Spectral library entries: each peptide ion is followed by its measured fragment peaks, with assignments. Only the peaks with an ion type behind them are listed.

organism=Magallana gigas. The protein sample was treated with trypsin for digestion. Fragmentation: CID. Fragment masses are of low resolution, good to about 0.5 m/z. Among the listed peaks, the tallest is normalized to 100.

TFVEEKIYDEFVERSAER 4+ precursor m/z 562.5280
(221.2; 6) (a2)
(249.1; 4) (b2)
(552.7; 4) (y9-H2O++)
(591.3; 4) (y14+++)
(628.3; 8) (b10++ or y15-H2O+++)
(634.2; 8) (y15+++)
(667.3; 100) (y16+++)
(701.1; 5) (y11++)
Confidence in the match: near certain

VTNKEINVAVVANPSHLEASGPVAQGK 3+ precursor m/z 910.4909
(554.3; 8) (b5-H2O)
(572.4; 13) (b5)
(656.4; 23) (y7)
(689.5; 21) (y14++)
(743.5; 21) (y8)
(746.7; 20) (y15++)
(814.5; 20) (y9)
(831.7; 46) (y17++)
(844.1; 39) (y25+++)
(881.4; 48) (y18++)
(943.5; 28) (y10)
(944.6; 11) (y10 M+1)
(966.4; 14) (y20++)
(969.6; 9) (b9)
(994.1; 10) (b19++)
(1023.3; 44) (y21++)
(1037.9; 11) (b20++)
(1056.7; 24) (y11)
(1057.7; 12) (y11 M+1)
(1068.6; 15) (b10)
(1079.6; 27) (y22++)
(1144.5; 100) (y23++)
(1193.7; 9) (y12)
(1208.2; 9) (y24++)
(1263.9; 13) (b25++)
(1352.7; 9) (b13)
(1377.7; 23) (y14)
(1378.7; 14) (y14 M+1)
Confidence in the match: near certain

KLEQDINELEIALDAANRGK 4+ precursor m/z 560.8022
(364.4; 8) (b6++)
(458.3; 15) (y9++)
(485.7; 16) (b8++)
(505.5; 19) (y14+++)
(515.1; 40) (y10++)
(542.4; 22) (b9++)
(579.5; 63) (y11++)
(614.4; 23) (b5)
(615.5; 6) (b5 M+1)
(636.1; 34) (y12++)
(700.6; 25) (y13++)
(727.3; 14) (b6)
(757.6; 100) (y14++)
(970.6; 6) (b8)
Confidence in the match: near certain

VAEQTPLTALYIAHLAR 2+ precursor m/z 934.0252
(359.4; 4) (y3)
(496.4; 18) (y4)
(511.3; 8) (b5-H2O)
(529.4; 7) (b5)
(567.4; 24) (y5)
(568.4; 5) (y5 M+1)
(670.2; 10) (y12++)
(680.5; 18) (y6)
(681.5; 4) (y6 M+1)
(720.8; 10) (y13++)
(784.7; 12) (y14++)
(822.5; 4) (b8-H2O)
(840.3; 17) (y15-H2O++)
(843.6; 26) (y7)
(844.6; 9) (y7 M+1)
(849.4; 13) (y15++)
(884.7; 3) (y16++)
(893.5; 6) (b9-H2O)
(911.5; 4) (b9)
(925.1; 29) (parent-H2O++)
(956.7; 15) (y8)
(957.7; 7) (y8 M+1)
(1006.6; 4) (b10-H2O)
(1027.6; 16) (y9)
(1028.6; 12) (y9 M+1)
(1128.8; 14) (y10)
(1129.7; 5) (y10 M+1)
(1187.6; 4) (b11)
(1338.8; 100) (y12)
(1339.8; 62) (y12 M+1)
(1439.9; 14) (y13)
(1440.8; 6) (y13 M+1)
(1508.8; 3) (b14)
(1509.7; 3) (b14 M+1)
(1692.9; 4) (b16)
(1693.9; 4) (b16 M+1)
Confidence in the match: near certain